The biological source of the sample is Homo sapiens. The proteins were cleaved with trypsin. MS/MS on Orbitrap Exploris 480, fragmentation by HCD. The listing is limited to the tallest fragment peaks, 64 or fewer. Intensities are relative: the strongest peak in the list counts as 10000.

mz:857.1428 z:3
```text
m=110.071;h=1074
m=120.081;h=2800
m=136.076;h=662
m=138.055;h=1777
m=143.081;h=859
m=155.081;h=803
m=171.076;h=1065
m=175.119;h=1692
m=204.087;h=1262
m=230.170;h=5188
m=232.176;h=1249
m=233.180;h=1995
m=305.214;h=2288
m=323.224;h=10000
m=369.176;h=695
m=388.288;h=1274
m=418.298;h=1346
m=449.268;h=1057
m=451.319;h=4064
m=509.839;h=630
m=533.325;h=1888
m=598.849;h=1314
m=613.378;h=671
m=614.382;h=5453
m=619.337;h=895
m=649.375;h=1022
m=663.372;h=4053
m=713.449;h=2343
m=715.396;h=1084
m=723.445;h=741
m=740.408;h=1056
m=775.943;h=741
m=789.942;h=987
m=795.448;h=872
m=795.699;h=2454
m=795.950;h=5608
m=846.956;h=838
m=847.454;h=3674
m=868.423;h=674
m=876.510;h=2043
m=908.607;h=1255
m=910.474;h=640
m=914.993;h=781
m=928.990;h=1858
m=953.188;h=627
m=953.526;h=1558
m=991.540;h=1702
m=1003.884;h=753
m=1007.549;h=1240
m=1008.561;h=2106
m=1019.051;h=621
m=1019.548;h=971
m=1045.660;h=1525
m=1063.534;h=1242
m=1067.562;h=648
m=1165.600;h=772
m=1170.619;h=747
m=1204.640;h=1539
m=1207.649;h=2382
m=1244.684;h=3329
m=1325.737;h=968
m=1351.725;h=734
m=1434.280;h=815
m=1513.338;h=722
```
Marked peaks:
mz,ion
451.319,y1 +K[TMTpro]
614.382,y2 +Y
713.449,y3 +V
876.510,y4 +Y
991.540,y5 +D
1244.684,y8 +PGV
1019.051,y12++
418.298,b1 +[TMTpro]-L
533.325,b2 +D
598.849,b5++ +K[TMTpro]AC[Carbamidomethyl]
1325.737,b6 +E
663.372,b6++
740.408,b8++ +PG
789.942,b9++ +V
847.454,b10++ +D
928.990,b11++ +Y
1067.562,y13-H2O++
369.176,int. PGVD
136.076,immonium Y
305.214,tag ion
1019.548,y12++ isotope
Best match: [TMTpro]-LDK[TMTpro]AC[Carbamidomethyl]EPGVDYVYK[TMTpro] (almost certain, 99%)
PTMs: a TMTpro tag on the N-terminus, a TMTpro tag on K3, carbamidomethylation on C5 and a TMTpro tag on K14 | Chemical formula: C98[13C]21H188N20[15N]6O33S | Theoretical neutral mass: 2568.4079 Da | Intensity explained: 38% | Bond coverage: 10 of 13